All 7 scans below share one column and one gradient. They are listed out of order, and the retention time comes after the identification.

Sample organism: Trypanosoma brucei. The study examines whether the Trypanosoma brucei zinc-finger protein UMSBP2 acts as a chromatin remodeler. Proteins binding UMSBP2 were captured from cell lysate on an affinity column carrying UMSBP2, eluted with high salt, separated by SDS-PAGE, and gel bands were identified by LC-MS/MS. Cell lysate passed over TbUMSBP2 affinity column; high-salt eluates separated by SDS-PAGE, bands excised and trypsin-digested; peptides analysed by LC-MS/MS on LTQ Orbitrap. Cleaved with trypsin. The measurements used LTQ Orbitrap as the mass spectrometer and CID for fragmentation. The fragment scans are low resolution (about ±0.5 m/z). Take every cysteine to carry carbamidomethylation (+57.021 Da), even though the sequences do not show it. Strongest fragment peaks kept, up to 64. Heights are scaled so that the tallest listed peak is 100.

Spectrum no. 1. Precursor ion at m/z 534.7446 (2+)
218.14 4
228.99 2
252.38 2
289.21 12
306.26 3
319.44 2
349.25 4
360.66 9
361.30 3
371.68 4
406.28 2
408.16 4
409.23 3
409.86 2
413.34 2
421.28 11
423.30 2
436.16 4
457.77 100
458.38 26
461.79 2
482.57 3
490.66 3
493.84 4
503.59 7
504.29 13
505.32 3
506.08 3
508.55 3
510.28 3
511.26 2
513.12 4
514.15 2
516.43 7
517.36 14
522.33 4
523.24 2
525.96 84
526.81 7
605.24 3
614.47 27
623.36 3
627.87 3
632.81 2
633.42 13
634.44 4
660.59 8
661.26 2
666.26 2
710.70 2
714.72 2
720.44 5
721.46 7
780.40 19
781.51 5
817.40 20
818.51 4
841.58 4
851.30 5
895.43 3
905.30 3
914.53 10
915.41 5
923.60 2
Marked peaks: precursor-H2O 2+ at 525.96, y7 at 780.40, y5 at 504.29, y6 at 633.42, b3 at 289.21, y7 iso1 at 781.51, b4 at 436.16, y6 iso1 at 634.44, a4 at 408.16, b9-NH3 at 905.30, y5 iso1 at 505.32
Best candidate: CGAFEGQTAK (prob. 99%)
Recorded at 16.7 min

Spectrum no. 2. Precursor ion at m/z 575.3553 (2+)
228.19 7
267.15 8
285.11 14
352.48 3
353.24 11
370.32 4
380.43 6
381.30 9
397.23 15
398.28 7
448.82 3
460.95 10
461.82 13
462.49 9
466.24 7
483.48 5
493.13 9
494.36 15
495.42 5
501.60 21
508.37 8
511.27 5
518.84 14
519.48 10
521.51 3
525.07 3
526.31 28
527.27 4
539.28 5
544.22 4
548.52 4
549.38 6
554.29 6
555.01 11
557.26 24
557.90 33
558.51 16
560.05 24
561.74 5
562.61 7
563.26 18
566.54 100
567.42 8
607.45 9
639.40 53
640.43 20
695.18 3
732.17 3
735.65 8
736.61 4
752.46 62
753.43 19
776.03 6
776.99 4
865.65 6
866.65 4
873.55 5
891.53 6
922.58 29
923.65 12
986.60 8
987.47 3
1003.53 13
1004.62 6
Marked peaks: precursor-H2O 2+ at 566.54, y6 at 752.46, y5 at 639.40, y8 at 922.58, y4 at 526.31, y5 iso1 at 640.43, b5-NH3 at 494.36, y3 at 397.23, y9 2+ at 518.84, b3 at 285.11, y8 2+ at 461.82, b9 at 1003.53, y8 iso1 at 923.65, b6-NH3 at 607.45, b4-NH3 at 381.30, b9-NH3 at 986.60, b3-H2O at 267.15, y4-H2O at 508.37, b2 at 228.19, b4 at 398.28, b9 iso1 at 1004.62, y7 at 865.65, b5-NH3 iso1 at 495.42, b5 at 511.27, b8-NH3 at 873.55, a4 at 370.32, y7 iso1 at 866.65, y4 iso1 at 527.27, b9-NH3 iso1 at 987.47
Best candidate: LNGLLLEHIK (prob. 99%)
Recorded at 30.8 min

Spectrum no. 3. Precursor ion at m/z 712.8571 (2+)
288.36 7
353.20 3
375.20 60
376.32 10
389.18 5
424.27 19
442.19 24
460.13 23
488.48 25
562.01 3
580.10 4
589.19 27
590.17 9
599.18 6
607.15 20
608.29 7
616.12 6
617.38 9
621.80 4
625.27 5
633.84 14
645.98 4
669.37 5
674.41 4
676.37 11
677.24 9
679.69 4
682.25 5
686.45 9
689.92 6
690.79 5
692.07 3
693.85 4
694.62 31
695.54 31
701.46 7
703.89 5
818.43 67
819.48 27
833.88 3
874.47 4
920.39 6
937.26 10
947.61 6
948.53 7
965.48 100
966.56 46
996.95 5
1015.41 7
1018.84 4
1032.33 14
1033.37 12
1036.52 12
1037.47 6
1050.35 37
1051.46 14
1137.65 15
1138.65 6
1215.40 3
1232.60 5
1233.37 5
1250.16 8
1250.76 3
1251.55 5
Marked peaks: y8 at 965.48, y7 at 818.43, y3 at 375.20, y8 iso1 at 966.56, b10 at 1050.35, b6-H2O at 589.19, y7 iso1 at 819.48, y4 at 488.48, b5-H2O at 442.19, b5 at 460.13, b6 at 607.15, y10 at 1137.65, b10-H2O at 1032.33, y11 2+ at 633.84, b10 iso1 at 1051.46, y9 at 1036.52, b7-H2O at 676.37, y3 iso1 at 376.32, b9 at 937.26, y5 at 617.38, b6-H2O iso1 at 590.17, y8-NH3 at 948.53, b6 iso1 at 608.29, y9 iso1 at 1037.47, y10 iso1 at 1138.65, y8-H2O at 947.61, b9-NH3 at 920.39, y12 2+ at 669.37, precursor-H2O 2+ at 703.89, b12-H2O at 1232.60, b4 at 389.18, b12 at 1250.76
Best candidate: SAETAFSNEISLR (prob. 99%)
Recorded at 30.8 min

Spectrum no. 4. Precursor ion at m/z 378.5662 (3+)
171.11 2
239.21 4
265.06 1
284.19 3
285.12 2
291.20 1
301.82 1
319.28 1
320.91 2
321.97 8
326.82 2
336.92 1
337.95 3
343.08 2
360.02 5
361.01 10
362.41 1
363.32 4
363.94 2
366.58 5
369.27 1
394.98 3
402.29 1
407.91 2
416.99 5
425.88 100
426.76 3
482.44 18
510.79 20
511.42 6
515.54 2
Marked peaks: y7 2+ at 425.88, y9 2+ at 510.79, y8 2+ or b5 at 482.44, y8 3+ at 321.97, b4-H2O at 363.32, b3 at 284.19, y5 2+ at 326.82
Best candidate: LGIPTHLVQR (prob. 99%)
Recorded at 27.0 min

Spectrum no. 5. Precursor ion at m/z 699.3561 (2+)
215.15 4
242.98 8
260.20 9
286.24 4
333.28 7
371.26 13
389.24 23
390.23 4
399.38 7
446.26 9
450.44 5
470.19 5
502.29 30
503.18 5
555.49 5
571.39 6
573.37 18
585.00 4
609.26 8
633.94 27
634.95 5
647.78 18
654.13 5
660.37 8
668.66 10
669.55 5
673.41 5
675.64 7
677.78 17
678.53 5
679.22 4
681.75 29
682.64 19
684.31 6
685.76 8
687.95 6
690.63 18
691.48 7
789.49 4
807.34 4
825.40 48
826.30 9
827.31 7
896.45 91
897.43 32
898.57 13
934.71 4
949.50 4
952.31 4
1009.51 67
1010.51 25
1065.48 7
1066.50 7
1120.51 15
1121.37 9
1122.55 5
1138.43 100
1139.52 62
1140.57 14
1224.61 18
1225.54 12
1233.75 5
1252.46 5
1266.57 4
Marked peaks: y10 at 1138.43, y8 at 896.45, y9 at 1009.51, y10 iso1 at 1139.52, y7 at 825.40, y8 iso1 at 897.43, b4 at 502.29, y11 2+ at 633.94, y9 iso1 at 1010.51, b3 at 389.24, precursor-H2O 2+ at 690.63, b5 at 573.37, y10-H2O at 1120.51, b3-H2O at 371.26, b2 at 260.20, y10-H2O iso1 at 1121.37, y4 at 446.26, y7 iso1 at 826.30, y5 at 609.26, y3 at 333.28, b9 at 1065.48, b6-H2O at 684.31, b11-H2O at 1233.75, b10 at 1122.55, b4 iso1 at 503.18, b3 iso1 at 390.23, y11 at 1266.57, b7 at 789.49, y7-H2O at 807.34, b8 at 952.31
Best candidate: MKEIAESYLGEK (prob. 99%)
Recorded at 25.4 min

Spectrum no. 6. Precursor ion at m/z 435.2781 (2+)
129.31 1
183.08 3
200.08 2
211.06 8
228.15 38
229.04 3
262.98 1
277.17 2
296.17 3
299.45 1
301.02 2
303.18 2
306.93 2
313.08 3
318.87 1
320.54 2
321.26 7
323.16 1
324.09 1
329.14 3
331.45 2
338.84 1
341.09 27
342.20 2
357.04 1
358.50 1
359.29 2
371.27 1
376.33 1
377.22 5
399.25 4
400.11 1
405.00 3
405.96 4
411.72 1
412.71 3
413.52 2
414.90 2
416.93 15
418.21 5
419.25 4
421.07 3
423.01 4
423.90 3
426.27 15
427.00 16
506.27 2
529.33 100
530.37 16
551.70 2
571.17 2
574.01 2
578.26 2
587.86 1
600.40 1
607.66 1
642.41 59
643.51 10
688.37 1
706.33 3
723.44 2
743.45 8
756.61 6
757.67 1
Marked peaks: y5 at 529.33, y6 at 642.41, b2 at 228.15, b3 at 341.09, y5 iso1 at 530.37, precursor-H2O 2+ at 426.27, y6 iso1 at 643.51, b2-NH3 at 211.06, y7 at 756.61, b7-NH3 at 706.33, b7 at 723.44, y7 iso1 at 757.67
Best candidate: LNIPTLAK (prob. 99%)
Recorded at 29.3 min

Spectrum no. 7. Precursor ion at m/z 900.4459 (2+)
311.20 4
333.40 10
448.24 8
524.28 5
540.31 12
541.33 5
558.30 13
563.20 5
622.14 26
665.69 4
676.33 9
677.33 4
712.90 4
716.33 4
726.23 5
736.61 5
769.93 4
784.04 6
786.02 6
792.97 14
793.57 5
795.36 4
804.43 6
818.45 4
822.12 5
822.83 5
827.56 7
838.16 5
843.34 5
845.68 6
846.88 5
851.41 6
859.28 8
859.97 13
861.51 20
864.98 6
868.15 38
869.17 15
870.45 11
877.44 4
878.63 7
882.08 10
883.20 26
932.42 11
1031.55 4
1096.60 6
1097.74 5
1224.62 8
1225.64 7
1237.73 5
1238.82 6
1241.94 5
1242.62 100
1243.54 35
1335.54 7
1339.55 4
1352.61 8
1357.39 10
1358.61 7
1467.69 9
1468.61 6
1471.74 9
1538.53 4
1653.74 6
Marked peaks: y12 at 1242.62, y12 iso1 at 1243.54, y12 2+ at 622.14, y8 at 861.51, y15 2+ at 792.97, b5 at 558.30, b5-H2O at 540.31, y9 at 932.42, y14 at 1471.74, b14 at 1467.69, y6 at 676.33, b13 at 1352.61, y12-H2O at 1224.62, y4 at 448.24, b8-NH3 at 851.41, a11 at 1096.60, b14 iso1 at 1468.61, b16 at 1653.74, y7 at 804.43, b12 at 1237.73, y5 at 563.20, b15 2+ at 769.93, b3-H2O at 311.20, y13-H2O at 1339.55, y6 iso1 at 677.33, y10 at 1031.55
Best candidate: NTINDPNVAGKLDDADK (prob. 99%)
Recorded at 23.4 min